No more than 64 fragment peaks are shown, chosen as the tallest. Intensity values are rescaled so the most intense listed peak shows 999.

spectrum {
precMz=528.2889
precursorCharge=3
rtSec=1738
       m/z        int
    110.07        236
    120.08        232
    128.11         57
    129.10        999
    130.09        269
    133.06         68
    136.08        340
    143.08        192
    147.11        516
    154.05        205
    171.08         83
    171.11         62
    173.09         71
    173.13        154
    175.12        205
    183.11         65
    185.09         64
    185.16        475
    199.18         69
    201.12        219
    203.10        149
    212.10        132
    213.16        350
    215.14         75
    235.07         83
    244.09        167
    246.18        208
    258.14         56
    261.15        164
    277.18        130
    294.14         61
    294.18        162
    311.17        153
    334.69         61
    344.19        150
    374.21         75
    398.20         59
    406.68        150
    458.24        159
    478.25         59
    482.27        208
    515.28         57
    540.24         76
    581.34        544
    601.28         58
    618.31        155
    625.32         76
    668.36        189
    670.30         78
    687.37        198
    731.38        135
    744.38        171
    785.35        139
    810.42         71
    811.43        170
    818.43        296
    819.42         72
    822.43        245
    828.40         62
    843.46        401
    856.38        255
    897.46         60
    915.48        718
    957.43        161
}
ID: AAKPNVSPSLQEDVK (fairly high)
Formula: C68H115N19O24
Theoretical neutral mass: 1581.8362 Da
Explained intensity: 44%
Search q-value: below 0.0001
Neutral mass: 1581.845 Da
What each peak is: 147.11 y1, 246.18 y2, 618.31 y5, 731.38 y6, 818.43 y7, 915.48 y8, 458.24 y8^2+, 143.08 b2, 482.27 b5, 581.34 b6, 668.36 b7, 334.69 b7^2+, 129.10 y1-H2O, 130.09 y1-NH3, 601.28 y5-NH3, 897.46 y8-H2O, 374.21 b8-H2O^2+, 311.17 int PNV, 398.20 int PNVS, 670.30 int PSLQED

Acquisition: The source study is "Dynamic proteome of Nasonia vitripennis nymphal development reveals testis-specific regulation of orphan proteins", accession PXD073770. Taxonomy: Nasonia vitripennis. Digestion protease: trypsin. The data come from Q Exactive HF.